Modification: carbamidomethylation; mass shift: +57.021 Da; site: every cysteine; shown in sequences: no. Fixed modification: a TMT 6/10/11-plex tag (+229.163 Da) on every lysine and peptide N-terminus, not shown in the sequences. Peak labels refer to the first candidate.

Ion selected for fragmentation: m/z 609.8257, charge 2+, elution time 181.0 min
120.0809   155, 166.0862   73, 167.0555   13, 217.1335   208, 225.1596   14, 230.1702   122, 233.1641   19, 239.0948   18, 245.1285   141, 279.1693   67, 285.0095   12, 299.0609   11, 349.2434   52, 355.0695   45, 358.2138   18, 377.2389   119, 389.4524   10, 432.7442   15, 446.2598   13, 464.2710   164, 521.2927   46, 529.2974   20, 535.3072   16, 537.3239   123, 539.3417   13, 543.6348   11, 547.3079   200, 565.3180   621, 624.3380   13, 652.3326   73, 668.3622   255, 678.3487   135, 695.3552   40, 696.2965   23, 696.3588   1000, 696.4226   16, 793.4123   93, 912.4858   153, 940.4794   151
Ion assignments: imm(F) at 120.0809; y1 at 166.0862; int(PF-CO) at 217.1335; intact tag at 230.1702; int(PF) at 245.1285; y2 at 279.1693; a1 at 349.2434; int(PFL) at 358.2138; b1 at 377.2389; b2-H2O at 446.2598; b2 at 464.2710; a3 at 537.3239; b3-H2O at 547.3079; b3 at 565.3180; a4 at 668.3622; b4-H2O at 678.3487; b4 at 696.3588; b5 at 793.4123; a6 at 912.4858; b6 at 940.4794
Rank 1: FSTMPFLF [0.99]
PTMs: only the fixed ones
Calculated monoisotopic mass: 1217.6358 Da
Precursor mass error: +0.9 ppm
Bond coverage: 7 of 7
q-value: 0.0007
Source protein: Collagen alpha-1(IV) chain (COL4A1, P02462)
Position in protein: 1497-1504
Taxon: Homo sapiens
Precursor neutral mass: 1217.637 Da

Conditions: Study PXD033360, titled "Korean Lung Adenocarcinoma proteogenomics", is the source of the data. The biological material was derived from Homo sapiens. The sample: material: lung tissue; clinical group: never-smoker lung adenocarcinoma without EGFR or ALK alteration; extract: tryptic peptides, high-pH reversed-phase fraction, global proteome; fraction: 5. The protein sample was treated with trypsin for digestion. Instrument and fragmentation method: Q Exactive, HCD.